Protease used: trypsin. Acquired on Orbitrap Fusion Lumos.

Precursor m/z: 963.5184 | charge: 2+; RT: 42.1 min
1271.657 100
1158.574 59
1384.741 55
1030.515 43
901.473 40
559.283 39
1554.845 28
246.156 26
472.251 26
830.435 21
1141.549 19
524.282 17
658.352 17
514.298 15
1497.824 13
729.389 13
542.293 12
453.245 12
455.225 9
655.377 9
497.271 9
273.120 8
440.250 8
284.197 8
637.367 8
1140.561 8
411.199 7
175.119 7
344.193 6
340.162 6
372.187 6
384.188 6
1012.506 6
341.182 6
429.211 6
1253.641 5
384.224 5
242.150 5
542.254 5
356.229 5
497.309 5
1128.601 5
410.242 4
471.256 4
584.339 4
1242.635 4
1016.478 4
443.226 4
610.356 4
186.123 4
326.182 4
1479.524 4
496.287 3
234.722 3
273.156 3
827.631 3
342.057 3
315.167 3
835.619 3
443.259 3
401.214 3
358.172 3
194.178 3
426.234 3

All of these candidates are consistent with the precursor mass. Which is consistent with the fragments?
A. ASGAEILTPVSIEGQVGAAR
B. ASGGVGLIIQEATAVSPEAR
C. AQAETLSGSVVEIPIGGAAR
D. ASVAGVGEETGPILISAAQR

ASGGVGLIIQEATAVSPEAR, option B.

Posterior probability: 99%
Assigned peaks: 175.119 is y1, 242.150 is IQ internal, 246.156 is y2, 273.120 is b4, 284.197 is GLI internal, 344.193 is a5, 358.172 is y3-NH3, 372.187 is b5, 401.214 is a6, 411.199 is b6-H2O, 429.211 is b6, 455.225 is y4-NH3, 472.251 is y4, 514.298 is a7, 524.282 is b7-H2O, 542.254 is y5-NH3, 542.293 is b7, 559.283 is y5, 637.367 is b8-H2O, 655.377 is b8, 658.352 is y6, 729.389 is y7, 830.435 is y8, 901.473 is y9, 1012.506 is y10-H2O, 1030.515 is y10, 1140.561 is y11-H2O, 1141.549 is y11-NH3, 1158.574 is y11, 1253.641 is y12-H2O, 1271.657 is y12, 1384.741 is y13, 1497.824 is y14, 1554.845 is y15